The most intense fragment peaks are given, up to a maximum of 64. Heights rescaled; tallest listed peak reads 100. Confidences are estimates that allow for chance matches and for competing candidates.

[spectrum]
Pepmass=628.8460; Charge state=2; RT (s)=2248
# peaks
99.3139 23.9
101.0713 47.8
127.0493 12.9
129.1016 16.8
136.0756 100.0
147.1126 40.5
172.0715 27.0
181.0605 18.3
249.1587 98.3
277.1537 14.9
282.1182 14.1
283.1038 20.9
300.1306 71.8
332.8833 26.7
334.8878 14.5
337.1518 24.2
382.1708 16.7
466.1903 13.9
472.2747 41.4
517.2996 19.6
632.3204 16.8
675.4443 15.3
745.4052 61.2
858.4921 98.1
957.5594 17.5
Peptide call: GNQVIIDELQK (99%)
Formula: C54H93N15O19
Calculated monoisotopic mass: 1255.6772 Da
Explained intensity: 54%
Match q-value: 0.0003
Source protein: Anaphase-promoting complex subunit CDC27 (CDC27, P38042)
Measured neutral mass: 1255.677 Da
Ion assignments: 147.1126 y1+, 517.2996 y4+, 632.3204 y5+, 745.4052 y6+, 858.4921 y7+, 957.5594 y8+, 172.0715 b2+, 300.1306 b3+, 129.1016 y1-H2O+, 282.1182 b3-H2O+, 283.1038 b3-NH3+, 382.1708 b4-NH3+, 101.0713 Q immonium

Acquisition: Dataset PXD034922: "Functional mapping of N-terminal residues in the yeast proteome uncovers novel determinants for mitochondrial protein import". In terms of species, the sample is from Saccharomyces cerevisiae. Sample details: strain: BY4741; material: cells; genotype: MAK3-protein A tagged; treatment: bait Mak3p (NatC); extract: IgG affinity purification of translating ribosomes (sel-TRAP). Digestion: trypsin. Data were collected with HCD fragmentation on Q Exactive.